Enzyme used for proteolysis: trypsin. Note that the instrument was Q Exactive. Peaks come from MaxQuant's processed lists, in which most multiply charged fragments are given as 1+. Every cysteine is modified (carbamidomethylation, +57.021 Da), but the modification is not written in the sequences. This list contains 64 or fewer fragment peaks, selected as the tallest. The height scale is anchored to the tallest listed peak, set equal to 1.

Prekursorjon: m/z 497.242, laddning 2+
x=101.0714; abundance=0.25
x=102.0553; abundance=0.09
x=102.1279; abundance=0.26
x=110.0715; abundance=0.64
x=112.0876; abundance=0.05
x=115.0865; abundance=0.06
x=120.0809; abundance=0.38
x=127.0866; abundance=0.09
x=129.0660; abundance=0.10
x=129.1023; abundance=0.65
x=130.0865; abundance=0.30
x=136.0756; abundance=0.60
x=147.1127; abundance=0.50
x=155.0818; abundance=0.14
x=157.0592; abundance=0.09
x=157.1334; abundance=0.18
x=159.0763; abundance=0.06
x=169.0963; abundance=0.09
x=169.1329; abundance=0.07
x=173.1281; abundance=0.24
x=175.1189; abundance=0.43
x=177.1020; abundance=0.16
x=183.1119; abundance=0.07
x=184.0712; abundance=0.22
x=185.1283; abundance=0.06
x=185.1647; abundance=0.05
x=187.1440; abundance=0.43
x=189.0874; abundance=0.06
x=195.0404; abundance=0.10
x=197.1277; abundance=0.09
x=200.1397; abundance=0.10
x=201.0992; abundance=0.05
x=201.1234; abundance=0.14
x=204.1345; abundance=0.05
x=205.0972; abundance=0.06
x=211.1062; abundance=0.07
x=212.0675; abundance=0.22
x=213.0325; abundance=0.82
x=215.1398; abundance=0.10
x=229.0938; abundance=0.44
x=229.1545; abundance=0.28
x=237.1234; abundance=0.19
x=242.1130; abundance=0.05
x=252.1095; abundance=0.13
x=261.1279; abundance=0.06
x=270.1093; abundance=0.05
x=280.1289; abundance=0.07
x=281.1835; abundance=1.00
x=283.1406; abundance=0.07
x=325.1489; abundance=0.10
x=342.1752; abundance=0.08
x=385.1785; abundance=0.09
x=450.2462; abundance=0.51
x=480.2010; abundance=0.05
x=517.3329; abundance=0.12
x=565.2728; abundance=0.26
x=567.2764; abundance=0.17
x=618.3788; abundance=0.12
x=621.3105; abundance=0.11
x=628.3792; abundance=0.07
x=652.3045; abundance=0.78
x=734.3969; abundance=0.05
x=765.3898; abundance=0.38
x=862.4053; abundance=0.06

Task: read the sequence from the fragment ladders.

The neutral mass calculated from the precursor m/z 497.242 and charge 2+ is 992.469 Da.

y series, read from the C-terminus, starting from water plus a proton (19.018):
y1 175.1189: +156.1011 = R
y3 450.2462: +275.1273 = a mass that would fit F + Q, or K + M(+15.99)
y4 565.2728: +115.0266 = D
y5 652.3045: +87.0317 = S
y6 765.3898: +113.0853 = L/I
Interval from the last y ion to the full peptide (MH+): 228.09 = a mass that would fit M + P, or N + N

We read the b series from the N-terminus, starting from a proton (1.007):
b2 229.0938: +228.0865 = a mass that would fit M + P, or N + N
b3 342.1752: +113.0814 = L/I

These singly charged ions give only part of the sequence: [228.0865]LSD[275.1273]R. Each L may be isoleucine.

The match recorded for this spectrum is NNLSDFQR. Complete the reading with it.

228.0865: NN, 228.086 by calculation
275.1273: FQ, 275.127 by calculation
The whole peptide comes to 992.468 Da, against 992.469 measured.

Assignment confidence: secure
Peak annotations: [(101.0714, "immonium Q"), (112.0876, "immonium R-NH3"), (120.0809, "immonium F"), (175.1189, "y1"), (201.0992, "a2"), (212.0675, "b2-NH3"), (229.0938, "b2"), (283.1406, "y4²⁺"), (325.1489, "b3-NH3"), (342.1752, "b3"), (450.2462, "y3"), (565.2728, "y4"), (652.3045, "y5"), (765.3898, "y6"), (862.4053, "y7-NH3")]